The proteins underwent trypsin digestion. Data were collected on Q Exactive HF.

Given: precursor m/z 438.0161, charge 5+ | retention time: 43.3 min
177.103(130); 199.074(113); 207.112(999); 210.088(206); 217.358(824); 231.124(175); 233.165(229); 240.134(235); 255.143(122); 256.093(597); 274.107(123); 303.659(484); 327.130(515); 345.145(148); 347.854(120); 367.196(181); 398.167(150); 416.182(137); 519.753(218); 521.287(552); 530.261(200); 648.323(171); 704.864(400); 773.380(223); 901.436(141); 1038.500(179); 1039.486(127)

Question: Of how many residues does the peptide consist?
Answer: Length: 19 residues.

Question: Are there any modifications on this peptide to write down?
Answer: Yes. Modification(s): deamidation on N1.

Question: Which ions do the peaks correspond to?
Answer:
m/z 367.20: y3 +GYK
m/z 530.26: y4 +Y
m/z 773.38: y6 +DK
m/z 901.44: y7 +Q
m/z 1038.50: y8 +H
m/z 519.75: y8(2+)
m/z 648.32: y10(2+) +EK
m/z 704.86: y11(2+) +L
m/z 274.11: b3 +N[+0.9840]GT
m/z 345.15: b4 +A
m/z 416.18: b5 +A
m/z 256.09: b3-18
m/z 327.13: b4-18
m/z 398.17: b5-18

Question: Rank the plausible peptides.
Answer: {"N[+0.9840]GTAAQSFLEKHQDKYGYK": 0.98}

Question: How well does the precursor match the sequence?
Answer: Using the theoretical m/z of 438.0161, one obtains an error of +0.1 ppm.

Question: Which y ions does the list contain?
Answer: y3, y4, y6, y7, y8, y10 and y11.

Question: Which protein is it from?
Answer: ABC transporter substrate-binding protein/permease (IGS65_004085, A0AAX1K5A2), residues 139 to 157.

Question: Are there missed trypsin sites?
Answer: 2, C-terminal to K11 and K15.